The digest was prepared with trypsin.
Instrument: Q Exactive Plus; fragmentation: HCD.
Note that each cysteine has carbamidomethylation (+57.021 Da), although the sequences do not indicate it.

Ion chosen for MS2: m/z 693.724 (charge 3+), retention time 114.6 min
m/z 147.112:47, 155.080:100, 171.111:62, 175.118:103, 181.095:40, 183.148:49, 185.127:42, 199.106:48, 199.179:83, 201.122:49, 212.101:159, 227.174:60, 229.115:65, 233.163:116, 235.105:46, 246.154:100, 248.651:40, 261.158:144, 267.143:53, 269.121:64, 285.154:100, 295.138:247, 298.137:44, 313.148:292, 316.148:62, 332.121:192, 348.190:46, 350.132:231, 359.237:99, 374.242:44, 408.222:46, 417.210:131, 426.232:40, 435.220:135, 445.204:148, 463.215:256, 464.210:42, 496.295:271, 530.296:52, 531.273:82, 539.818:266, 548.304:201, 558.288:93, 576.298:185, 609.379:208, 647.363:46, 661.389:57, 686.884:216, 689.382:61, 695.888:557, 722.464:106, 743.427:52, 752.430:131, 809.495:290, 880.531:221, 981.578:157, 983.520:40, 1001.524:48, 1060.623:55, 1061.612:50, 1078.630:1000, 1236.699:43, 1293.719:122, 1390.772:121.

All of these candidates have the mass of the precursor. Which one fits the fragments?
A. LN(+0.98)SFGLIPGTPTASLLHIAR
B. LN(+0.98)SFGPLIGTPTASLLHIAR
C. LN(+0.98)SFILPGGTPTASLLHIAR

Selected: C, LN(+0.98)SFILPGGTPTASLLHIAR. The number of matched b and y ions is 17 for A, 17 for B and 24 for C.

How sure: near certain, 98%
Interpreted peaks:
175.118 y1
246.154 y2
359.237 y3
496.295 y4
248.651 y4²⁺
609.379 y5
722.464 y6
809.495 y7
880.531 y8
981.578 y9
1078.630 y10
539.818 y10²⁺
1236.699 y12
1293.719 y13
647.363 y13²⁺
1390.772 y14
695.888 y14²⁺
752.430 y15²⁺
229.115 b2
316.148 b3
463.215 b4
576.298 b5
689.382 b6
1001.524 b10
1060.623 y10-H2O
1061.612 y10-NH3
686.884 y14-H2O²⁺
743.427 y15-H2O²⁺
298.137 b3-H2O
445.204 b4-H2O
558.288 b5-H2O
983.520 b10-H2O
201.122 a2
435.220 a4
548.304 a5
661.389 a6
155.080 internal-PG
171.111 internal-TP-CO
181.095 internal-TP-H2O
185.127 internal-IA
199.106 internal-TP
199.179 internal-IL-CO
212.101 internal-PGG
227.174 internal-IL
233.163 internal-FI-CO
235.105 internal-SF
261.158 internal-FI
313.148 internal-PGGT
332.121 internal-N(+0.98)SF-H2O
348.190 internal-SFI
350.132 internal-N(+0.98)SF
374.242 internal-FIL